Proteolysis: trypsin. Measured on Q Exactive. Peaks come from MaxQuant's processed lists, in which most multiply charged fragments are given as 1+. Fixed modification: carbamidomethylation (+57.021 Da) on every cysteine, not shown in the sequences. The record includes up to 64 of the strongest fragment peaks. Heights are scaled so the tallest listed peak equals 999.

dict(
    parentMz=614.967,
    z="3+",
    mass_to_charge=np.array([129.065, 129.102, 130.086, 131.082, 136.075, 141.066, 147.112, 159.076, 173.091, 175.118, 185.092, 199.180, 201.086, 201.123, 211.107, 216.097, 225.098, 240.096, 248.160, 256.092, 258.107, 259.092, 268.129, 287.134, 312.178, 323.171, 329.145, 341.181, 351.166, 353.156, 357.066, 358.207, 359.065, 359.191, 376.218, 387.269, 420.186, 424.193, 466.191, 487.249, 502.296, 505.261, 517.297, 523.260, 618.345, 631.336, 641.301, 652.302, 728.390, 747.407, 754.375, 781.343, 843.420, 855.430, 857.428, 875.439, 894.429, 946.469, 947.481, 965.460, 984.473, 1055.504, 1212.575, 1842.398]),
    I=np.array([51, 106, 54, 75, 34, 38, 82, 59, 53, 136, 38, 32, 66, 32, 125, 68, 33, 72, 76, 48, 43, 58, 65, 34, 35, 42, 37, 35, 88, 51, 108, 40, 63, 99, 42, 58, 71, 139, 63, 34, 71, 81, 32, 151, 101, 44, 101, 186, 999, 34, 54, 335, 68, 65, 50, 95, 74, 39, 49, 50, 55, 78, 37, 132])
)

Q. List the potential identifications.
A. GTSDVLSQAETLAEEHR, 0.99

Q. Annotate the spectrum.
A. 131.082 [a2], 141.066 [b2-H2O], 159.076 [b2], 175.118 [y1], 312.178 [y2], 424.193 [y3-NH3], 641.301 [y5], 754.375 [y6], 855.430 [y7], 984.473 [y8], 1055.504 [y9]

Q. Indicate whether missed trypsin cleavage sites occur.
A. Zero missed sites.